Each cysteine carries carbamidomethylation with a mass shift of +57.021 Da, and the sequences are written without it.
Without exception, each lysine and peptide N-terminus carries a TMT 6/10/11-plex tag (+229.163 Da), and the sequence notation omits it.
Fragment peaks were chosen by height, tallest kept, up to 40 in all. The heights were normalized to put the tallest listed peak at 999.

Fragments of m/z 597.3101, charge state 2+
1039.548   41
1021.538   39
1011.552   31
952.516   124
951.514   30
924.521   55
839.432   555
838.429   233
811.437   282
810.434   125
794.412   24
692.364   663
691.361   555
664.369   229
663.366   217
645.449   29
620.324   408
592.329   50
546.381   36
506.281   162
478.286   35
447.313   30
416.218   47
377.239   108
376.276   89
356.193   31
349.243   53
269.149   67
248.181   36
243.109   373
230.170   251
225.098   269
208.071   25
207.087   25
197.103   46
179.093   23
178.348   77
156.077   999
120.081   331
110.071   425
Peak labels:
m/z 156.077: y1 +H
m/z 243.109: y2 +S
m/z 356.193: y3 +L
m/z 377.239: b1 +F
m/z 506.281: b2 +E
m/z 620.324: b3 +N
m/z 691.361: b4 +A
m/z 838.429: b5 +F
m/z 951.514: b6 +L
m/z 225.098: y2-H2O
m/z 349.243: a1
m/z 478.286: a2
m/z 592.329: a3
m/z 663.366: a4
m/z 810.434: a5
m/z 110.071: immonium H
m/z 120.081: immonium F
m/z 230.170: whole tag
Assignment: FENAFLSH (almost certain, 99%)
Precursor mass error: -1.9 ppm | Matched intensity: 64% | Precursor neutral mass: 1192.606 Da

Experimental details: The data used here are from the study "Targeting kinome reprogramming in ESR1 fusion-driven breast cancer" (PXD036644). Species in the dataset: Homo sapiens and Mus musculus. Sample conditions: material: patient-derived xenograft tumor; clinical group: ER-positive breast cancer; fraction: 04. Digestion: trypsin. How were the spectra acquired? On LTQ Orbitrap, using HCD.